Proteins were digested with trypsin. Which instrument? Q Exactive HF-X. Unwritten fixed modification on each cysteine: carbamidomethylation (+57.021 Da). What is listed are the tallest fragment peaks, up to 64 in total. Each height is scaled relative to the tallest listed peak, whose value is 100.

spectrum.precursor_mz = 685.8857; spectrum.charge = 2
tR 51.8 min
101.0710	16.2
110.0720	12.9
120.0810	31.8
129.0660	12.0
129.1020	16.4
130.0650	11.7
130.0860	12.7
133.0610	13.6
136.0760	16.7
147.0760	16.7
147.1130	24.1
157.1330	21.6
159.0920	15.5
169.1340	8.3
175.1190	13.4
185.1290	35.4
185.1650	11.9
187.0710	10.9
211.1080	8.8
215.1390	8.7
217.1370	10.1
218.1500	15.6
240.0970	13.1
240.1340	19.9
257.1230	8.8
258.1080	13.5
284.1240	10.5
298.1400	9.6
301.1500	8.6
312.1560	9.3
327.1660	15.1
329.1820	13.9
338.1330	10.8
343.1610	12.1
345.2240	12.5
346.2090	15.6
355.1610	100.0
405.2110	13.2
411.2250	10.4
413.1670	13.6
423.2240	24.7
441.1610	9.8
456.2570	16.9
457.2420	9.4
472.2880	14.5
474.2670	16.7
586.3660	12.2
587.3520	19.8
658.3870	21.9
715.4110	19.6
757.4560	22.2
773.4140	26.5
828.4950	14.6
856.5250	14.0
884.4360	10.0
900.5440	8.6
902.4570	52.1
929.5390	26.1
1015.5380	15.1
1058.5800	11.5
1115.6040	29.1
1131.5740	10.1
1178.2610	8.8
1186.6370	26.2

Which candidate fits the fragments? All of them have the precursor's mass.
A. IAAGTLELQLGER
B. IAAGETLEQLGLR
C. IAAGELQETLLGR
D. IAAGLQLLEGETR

B, which is IAAGETLEQLGLR.

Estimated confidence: 99%
Assignments:
b(2)	185.1290
y(10)	1115.6040
y(11)	1186.6370
y(8)	929.5390
a(2)	157.1330
y(6)	715.4110
immonium Q	101.0710
y(7)	828.4950
internal AGE	258.1080
y(1)	175.1190
internal AGE-H2O	240.0970
y(3)	345.2240
y(5)	586.3660
y(9)	1058.5800